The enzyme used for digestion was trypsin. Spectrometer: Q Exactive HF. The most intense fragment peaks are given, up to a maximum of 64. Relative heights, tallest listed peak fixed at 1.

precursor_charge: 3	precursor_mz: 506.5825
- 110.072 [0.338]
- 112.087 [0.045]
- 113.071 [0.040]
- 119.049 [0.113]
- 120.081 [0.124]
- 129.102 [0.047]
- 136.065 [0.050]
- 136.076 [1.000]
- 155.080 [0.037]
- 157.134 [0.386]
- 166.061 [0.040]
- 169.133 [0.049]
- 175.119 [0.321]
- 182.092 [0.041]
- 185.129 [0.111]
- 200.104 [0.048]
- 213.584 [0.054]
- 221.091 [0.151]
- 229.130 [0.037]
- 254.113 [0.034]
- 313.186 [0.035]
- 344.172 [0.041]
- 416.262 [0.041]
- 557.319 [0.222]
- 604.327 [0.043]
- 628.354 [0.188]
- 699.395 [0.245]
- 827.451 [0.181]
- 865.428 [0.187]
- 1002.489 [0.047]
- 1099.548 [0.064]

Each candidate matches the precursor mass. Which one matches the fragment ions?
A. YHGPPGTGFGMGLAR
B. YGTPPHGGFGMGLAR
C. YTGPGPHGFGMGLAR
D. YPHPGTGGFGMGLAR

Option B, YGTPPHGGFGMGLAR. Count the b and y ions that match: 3 for A, 7 for B, 4 for C and 4 for D.

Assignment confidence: secure
Peak annotations:
* 175.119 = y1
* 416.262 = y4
* 604.327 = y6
* 865.428 = y9
* 1002.489 = y10
* 1099.548 = y11
* 221.091 = b2
* 229.130 = y2-NH3
* 110.072 = immonium H
* 112.087 = immonium R-NH3
* 120.081 = immonium F
* 136.076 = immonium Y
Likely also present: AIQAAPVWR (2+), giving b2 185.129, b3 313.186, y4 557.319, y5 628.354, y6 699.395, y7 827.451